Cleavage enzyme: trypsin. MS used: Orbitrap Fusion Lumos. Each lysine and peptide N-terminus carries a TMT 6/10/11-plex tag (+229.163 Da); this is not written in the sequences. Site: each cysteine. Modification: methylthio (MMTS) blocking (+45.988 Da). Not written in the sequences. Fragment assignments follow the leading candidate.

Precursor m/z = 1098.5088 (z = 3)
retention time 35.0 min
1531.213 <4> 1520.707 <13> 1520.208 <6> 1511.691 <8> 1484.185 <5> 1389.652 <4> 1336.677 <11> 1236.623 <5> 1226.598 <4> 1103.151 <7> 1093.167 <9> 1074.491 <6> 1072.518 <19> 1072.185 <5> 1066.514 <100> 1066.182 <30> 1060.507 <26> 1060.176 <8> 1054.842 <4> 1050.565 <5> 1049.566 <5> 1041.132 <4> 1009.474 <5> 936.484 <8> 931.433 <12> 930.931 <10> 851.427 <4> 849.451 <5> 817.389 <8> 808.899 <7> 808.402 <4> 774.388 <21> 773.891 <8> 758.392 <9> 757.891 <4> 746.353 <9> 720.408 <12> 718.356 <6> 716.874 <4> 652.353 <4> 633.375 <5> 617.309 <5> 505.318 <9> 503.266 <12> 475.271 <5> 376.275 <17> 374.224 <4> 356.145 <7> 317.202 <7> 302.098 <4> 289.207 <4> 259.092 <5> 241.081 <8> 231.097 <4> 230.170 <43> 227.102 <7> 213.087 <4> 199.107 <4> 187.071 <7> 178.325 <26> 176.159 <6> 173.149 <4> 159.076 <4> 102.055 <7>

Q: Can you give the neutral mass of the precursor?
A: It is 3292.505 Da, since (m/z − 1.00728) × 3 gives that value.

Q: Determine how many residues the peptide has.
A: 23 residues.

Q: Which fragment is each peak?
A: [(376.275, "y1"), (505.318, "y2"), (633.375, "y3"), (720.408, "y4"), (849.451, "y5"), (936.484, "y6"), (1049.566, "y7"), (1336.677, "y10"), (317.202, "b1"), (374.224, "b2"), (503.266, "b3"), (617.309, "b4"), (746.353, "b5"), (817.389, "b6"), (773.891, "b10++"), (808.402, "b11-H3PO4++"), (1009.474, "b15-H3PO4++"), (289.207, "a1"), (475.271, "a3"), (718.356, "a5"), (102.055, "Imm-E"), (230.170, "cleaved tag"), (808.899, "b11-H3PO4++ M+1"), (1050.565, "y7 M+1")]

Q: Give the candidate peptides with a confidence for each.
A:
#1 SGENEAQKEDS[+79.9663]EDTGELSESQEK (prob. 98%)